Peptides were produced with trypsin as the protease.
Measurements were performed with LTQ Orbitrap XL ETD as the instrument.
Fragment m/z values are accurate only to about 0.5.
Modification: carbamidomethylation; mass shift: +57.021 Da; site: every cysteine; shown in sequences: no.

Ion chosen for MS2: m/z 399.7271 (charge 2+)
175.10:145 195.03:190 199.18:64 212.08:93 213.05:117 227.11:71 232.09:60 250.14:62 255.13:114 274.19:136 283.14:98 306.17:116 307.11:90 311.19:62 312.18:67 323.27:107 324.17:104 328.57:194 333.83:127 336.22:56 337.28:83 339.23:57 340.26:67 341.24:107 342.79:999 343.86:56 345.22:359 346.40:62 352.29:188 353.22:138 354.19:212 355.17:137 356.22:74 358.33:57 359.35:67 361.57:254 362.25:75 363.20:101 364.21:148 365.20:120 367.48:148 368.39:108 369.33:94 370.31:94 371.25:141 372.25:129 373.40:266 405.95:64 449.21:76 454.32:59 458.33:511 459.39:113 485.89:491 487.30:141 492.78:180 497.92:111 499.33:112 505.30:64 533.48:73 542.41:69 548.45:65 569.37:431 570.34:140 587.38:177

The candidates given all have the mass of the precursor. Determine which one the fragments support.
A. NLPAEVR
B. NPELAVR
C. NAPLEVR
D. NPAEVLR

The answer is B. Ion matches (b and y): 3 for A, 9 for B, 5 for C and 5 for D.

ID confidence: firm
Fragment assignments:
- y1, 175.10
- y2, 274.19
- y3, 345.22
- y4, 458.33
- y5, 587.38
- y6²⁺, 342.79
- b2, 212.08
- b3, 341.24
- b4, 454.32
- b2-NH3, 195.03
- y4 M+1, 459.39